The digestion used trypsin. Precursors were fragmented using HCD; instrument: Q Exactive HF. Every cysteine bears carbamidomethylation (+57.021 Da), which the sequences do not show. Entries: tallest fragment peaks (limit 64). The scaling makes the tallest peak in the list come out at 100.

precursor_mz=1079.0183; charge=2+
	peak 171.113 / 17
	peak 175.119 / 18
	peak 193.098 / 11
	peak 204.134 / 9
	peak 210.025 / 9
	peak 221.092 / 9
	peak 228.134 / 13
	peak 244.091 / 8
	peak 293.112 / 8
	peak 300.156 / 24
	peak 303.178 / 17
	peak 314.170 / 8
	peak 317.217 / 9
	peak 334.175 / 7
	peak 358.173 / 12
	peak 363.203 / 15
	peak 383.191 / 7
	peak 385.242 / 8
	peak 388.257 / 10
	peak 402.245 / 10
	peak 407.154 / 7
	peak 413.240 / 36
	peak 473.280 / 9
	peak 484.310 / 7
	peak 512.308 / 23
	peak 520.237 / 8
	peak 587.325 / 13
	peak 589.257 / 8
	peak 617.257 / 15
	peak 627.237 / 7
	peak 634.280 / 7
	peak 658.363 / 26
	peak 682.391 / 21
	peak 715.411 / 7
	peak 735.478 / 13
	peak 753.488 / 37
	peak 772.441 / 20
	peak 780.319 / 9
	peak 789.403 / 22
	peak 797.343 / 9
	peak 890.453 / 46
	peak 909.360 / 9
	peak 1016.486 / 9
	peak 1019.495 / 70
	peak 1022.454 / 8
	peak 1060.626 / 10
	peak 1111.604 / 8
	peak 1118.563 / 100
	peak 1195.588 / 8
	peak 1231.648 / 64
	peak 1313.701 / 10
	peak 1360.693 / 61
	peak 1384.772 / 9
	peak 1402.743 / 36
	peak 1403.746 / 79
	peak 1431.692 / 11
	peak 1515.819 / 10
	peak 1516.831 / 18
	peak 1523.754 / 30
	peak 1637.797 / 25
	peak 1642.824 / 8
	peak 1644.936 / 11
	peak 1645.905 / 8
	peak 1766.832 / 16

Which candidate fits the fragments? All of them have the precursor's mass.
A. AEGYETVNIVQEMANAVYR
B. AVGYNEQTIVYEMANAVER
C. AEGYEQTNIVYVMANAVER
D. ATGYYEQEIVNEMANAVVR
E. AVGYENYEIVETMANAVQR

Answer: E, AVGYENYEIVETMANAVQR. The matched b and y ions number 1 for A, 6 for B, 1 for C, 1 for D and 20 for E.

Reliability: very strong
Explained peaks: y1 = 175.12 | y2 = 303.18 | y3 = 402.25 | y4 = 473.28 | y5 = 587.33 | y6 = 658.36 | y7 = 789.40 | y8 = 890.45 | y9 = 1019.50 | y10 = 1118.56 | y11 = 1231.65 | y12 = 1360.69 | y13 = 1523.75 | y14 = 1637.80 | y15 = 1766.83 | b2 = 171.11 | b3 = 228.13 | b5 = 520.24 | b6 = 634.28 | b7 = 797.34 | b6-NH3 = 617.26 | b7-NH3 = 780.32 | b8-NH3 = 909.36 | b9-NH3 = 1022.45 | internal GY-CO = 193.10 | internal GY = 221.09 | internal EN = 244.09 | internal YE = 293.11 | internal YEN = 407.15